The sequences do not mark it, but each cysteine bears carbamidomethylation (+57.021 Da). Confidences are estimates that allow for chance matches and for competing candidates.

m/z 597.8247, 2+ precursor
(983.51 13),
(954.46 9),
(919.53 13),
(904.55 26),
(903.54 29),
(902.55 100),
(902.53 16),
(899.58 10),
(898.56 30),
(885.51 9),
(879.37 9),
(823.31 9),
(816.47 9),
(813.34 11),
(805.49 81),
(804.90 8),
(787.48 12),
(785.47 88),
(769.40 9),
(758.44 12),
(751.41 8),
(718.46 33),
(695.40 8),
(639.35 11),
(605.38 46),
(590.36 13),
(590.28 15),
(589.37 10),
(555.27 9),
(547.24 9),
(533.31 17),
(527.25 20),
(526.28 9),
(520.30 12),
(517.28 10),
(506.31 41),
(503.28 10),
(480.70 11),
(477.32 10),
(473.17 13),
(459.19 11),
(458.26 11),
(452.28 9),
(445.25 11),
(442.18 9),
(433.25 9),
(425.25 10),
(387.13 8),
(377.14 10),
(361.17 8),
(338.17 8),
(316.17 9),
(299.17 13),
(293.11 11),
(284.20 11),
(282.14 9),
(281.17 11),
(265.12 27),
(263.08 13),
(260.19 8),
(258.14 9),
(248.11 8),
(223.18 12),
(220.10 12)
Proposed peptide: EYPSLVAIFR
Certainty: secure, 99%
Other contenders: -
Molecular formula: C57H87N13O15; Mass error: -8.0 ppm; Cleavages seen: 6 of 9; Order not shown by the fragments: A7-R10
Fragment ions: 265.12 = a2+, 284.20 = internal LVA, 293.11 = b2+, 459.19 = b4-H2O+, 506.31 = y4+, 533.31 = y9++, 590.28 = b5+, 605.38 = y5+, 718.46 = y6+, 787.48 = y7-H2O+, 805.49 = y7+, 885.51 = y8-NH3+, 902.55 = y8+

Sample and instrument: Material from Mus musculus was analysed. Recorded for this sample: material: spleen macrophages; health: beta-thalassemia; genotype: Hbbth3/+ (heterozygous beta1/beta2 globin deletion). Digestion protease: trypsin. The spectra were recorded on timsTOF Pro 2.